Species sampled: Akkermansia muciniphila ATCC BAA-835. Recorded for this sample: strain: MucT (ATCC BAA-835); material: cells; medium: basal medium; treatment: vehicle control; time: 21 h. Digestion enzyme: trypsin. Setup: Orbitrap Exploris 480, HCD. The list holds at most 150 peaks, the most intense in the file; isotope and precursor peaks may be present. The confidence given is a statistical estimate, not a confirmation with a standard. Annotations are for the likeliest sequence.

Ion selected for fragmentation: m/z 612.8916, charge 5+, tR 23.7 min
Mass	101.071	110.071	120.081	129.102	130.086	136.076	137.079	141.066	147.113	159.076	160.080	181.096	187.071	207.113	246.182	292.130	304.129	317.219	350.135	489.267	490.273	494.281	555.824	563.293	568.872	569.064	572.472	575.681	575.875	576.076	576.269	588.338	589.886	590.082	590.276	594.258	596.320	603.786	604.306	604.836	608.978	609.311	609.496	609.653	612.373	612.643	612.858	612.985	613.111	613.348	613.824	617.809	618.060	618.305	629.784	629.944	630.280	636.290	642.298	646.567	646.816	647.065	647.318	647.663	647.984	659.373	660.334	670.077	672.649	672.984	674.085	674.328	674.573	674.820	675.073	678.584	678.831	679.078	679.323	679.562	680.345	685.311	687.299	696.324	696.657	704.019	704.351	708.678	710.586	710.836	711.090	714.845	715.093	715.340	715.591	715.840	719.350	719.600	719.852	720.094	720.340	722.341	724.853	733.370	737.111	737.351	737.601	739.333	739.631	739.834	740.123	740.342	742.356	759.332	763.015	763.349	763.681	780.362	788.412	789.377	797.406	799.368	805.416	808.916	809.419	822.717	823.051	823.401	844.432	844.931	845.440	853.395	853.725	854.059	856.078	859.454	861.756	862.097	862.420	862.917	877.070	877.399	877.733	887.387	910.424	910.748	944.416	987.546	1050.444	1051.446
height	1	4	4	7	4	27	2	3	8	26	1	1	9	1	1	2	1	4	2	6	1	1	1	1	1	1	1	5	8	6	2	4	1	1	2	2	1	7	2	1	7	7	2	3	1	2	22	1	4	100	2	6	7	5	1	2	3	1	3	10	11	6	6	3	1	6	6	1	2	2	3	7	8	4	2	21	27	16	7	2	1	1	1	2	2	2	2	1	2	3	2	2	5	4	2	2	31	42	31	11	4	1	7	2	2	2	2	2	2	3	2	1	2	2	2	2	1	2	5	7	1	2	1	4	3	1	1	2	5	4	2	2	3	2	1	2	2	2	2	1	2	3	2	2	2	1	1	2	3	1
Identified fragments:
147.113,y1 +K
246.182,y2 +V
317.219,y3 +A
489.267,y5 +GD
588.338,y6 +V
659.373,y7 +A
788.412,y8 +E
859.454,y9 +A
987.546,y10 +K
494.281,y10++
808.916,y16++
844.432,y17++ +A
563.293,y17+++
608.978,y18+++ +H
680.345,y20+++ +VD
704.019,y21+++ +A
742.356,y22+++ +D
823.401,y24+++ +SR
861.756,y25+++ +D
575.681,y27^5 +YQ
589.886,y28^5 +A
187.071,b2 +DA
350.135,b3 +Y
687.299,b12++
944.416,b17++
629.944,b17+++
877.070,b25+++
129.102,y1-H2O
130.086,y1-NH3
159.076,a2
101.071,imm Q
110.071,imm H
136.076,imm Y
137.079,imm Y iso1
160.080,a2 iso1
490.273,y5 iso1
590.082,y28^5 iso1
609.311,y18+++ iso1
630.280,b17+++ iso1
704.351,y21+++ iso1
809.419,y16++ iso1
844.931,y17++ iso1
845.440,y17++ iso2
862.097,y25+++ iso1
877.399,b25+++ iso1
877.733,b25+++ iso2
Peptide call: DAYQDSRDAVDHAADRTADKAEAVGDAVK (firm, 99%)
Elemental formula: C125H198N40O50 | Error: +1.2 ppm | Share of listed intensity explained: 25% | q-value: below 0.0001 | Taxon: Akkermansia muciniphila | Stretches of unproven order: S6-R7, V10-D11, A14-T17, A18-D19